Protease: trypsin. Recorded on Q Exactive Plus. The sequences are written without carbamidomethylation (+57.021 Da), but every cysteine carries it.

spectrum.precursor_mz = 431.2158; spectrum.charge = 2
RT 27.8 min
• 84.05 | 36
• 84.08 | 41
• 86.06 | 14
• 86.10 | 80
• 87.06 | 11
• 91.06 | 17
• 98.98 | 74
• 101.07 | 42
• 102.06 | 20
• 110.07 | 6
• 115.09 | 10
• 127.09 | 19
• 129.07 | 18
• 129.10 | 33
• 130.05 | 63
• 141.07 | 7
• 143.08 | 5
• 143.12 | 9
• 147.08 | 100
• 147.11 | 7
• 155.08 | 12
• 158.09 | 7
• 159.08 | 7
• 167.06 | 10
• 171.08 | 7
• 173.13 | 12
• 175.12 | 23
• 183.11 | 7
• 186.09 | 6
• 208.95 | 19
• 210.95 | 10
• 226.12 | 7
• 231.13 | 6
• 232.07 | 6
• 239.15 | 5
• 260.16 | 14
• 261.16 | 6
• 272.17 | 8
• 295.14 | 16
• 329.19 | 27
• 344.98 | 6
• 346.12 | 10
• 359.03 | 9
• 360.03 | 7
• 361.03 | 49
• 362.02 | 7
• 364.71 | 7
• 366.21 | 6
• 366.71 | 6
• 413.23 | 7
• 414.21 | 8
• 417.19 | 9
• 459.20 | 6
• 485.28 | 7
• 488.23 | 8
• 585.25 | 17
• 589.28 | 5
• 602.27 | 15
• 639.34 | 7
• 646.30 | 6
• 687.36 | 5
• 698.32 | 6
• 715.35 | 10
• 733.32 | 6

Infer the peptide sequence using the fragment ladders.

Precursor (2+) at m/z 431.2158: neutral mass 860.417 Da.

y-ion ladder, read starting at the C-terminus, from H2O plus a proton (19.018):
y1 147.08: +128.06 = Q
y2 260.16: +113.08 = L/I
y ion 733.32: +473.16 = a gap (residues unknown)
Remaining mass between the last y ion and MH+: 128.10 = K

The b-ion series, read from the N-terminus, with a start of 1.007 (one proton):
b ion 417.19: +416.18 = a gap (residues unknown)
b ion 488.23: +71.04 = A
b ion 602.27: +114.04 = N
b ion 715.35: +113.08 = L/I
MH+ - H2O - last b ion: 128.06 = Q

Between the cleavages of b 417.19 and y 733.32, by the precursor mass: 288.08 = a gap (could be C(+57.02) + Q, in either order)

These steps get as far as K[288.08 Da]ANLQ, leaving the gaps open. L is written for L/I.

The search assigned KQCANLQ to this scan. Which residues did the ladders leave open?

288.08: QC[Carbamidomethyl], 288.089 by calculation
Peptide mass: 860.417 Da (calculated).

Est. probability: 95%
Ions assigned:
84.05: imm Q-NH3
84.08: imm K-NH3
86.10: imm L/I
87.06: imm N
101.07: imm Q
129.07: y1-H2O+
130.05: y1-NH3+
147.08: y1+
239.15: b2-H2O+
260.16: y2+
346.12: internal CAN
417.19: b3+
459.20: internal CANL
488.23: b4+
585.25: b5-NH3+
602.27: b5+
687.36: a6+
698.32: b6-NH3+
715.35: b6+
733.32: y6+